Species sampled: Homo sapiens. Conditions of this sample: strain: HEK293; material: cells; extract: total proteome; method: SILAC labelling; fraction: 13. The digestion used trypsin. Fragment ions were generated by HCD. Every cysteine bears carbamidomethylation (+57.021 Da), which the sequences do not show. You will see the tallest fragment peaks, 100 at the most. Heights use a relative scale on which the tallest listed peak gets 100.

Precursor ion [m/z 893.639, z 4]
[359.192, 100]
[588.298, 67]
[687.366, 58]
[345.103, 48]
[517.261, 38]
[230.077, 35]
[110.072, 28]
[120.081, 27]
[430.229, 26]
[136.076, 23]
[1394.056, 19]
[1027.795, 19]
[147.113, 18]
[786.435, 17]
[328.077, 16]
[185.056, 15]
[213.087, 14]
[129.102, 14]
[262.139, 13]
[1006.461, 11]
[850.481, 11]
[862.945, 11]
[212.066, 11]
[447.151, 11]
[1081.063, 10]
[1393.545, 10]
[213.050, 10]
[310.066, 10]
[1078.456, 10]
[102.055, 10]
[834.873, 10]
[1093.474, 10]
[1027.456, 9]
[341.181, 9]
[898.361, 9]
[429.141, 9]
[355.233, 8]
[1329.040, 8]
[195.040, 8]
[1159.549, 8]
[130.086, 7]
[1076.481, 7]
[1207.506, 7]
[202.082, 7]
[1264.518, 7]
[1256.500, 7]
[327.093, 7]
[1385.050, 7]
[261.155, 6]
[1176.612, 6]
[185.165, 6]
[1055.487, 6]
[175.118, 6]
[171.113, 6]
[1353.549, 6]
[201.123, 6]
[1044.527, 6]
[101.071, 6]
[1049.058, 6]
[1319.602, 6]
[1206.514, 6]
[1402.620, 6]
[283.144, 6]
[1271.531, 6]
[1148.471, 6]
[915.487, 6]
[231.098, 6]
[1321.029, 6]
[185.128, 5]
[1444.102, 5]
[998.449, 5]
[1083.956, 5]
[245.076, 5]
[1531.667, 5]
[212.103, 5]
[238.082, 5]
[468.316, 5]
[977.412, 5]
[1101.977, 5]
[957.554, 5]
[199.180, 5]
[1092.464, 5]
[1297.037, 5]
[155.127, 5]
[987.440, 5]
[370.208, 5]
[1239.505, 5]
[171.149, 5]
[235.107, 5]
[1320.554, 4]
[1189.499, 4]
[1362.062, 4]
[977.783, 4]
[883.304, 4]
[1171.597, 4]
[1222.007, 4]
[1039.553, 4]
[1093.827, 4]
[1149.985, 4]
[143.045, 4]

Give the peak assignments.
y1 +K	147.11
y2 +D	262.14
y3 +P	359.19
y4 +A	430.23
y5 +S	517.26
y6 +A	588.30
y7 +V	687.37
y8 +V	786.44
y9 +E	915.49
y10 +E	1044.53
y11 +D	1159.55
y13 +NE	1402.62
y14 +E	1531.67
y15^2 +H	834.87
y19^2	1101.98
y25^3	998.45
y26^3 +S	1027.46
y27^3 +F	1076.48
b2 +DN	230.08
b3 +D	345.10
b7	898.36
b10 +PNM[Oxidation]	1256.50
b20^2	1264.52
b21^2 +E	1329.04
b22^2 +E	1393.55
y1-H2O	129.10
y1-NH3	130.09
y3-H2O	341.18
y19-NH3^2	1093.47
b2-H2O	212.07
b2-NH3	213.05
b3-H2O	327.09
b3-NH3	328.08
b8-H2O	977.41
b22-NH3^2	1385.05
a2	202.08
internal VA	171.11
internal PN	212.10
internal PD	213.09
internal FS	235.11
internal ED	245.08
E immonium	102.06
H immonium	110.07
F immonium	120.08
Y immonium	136.08
y26^3 13C	1027.80
b22^2 13C	1394.06

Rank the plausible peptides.
- DNDFSYRPNM[Oxidation]ICNFLHENEDEEVVASAPDK, confident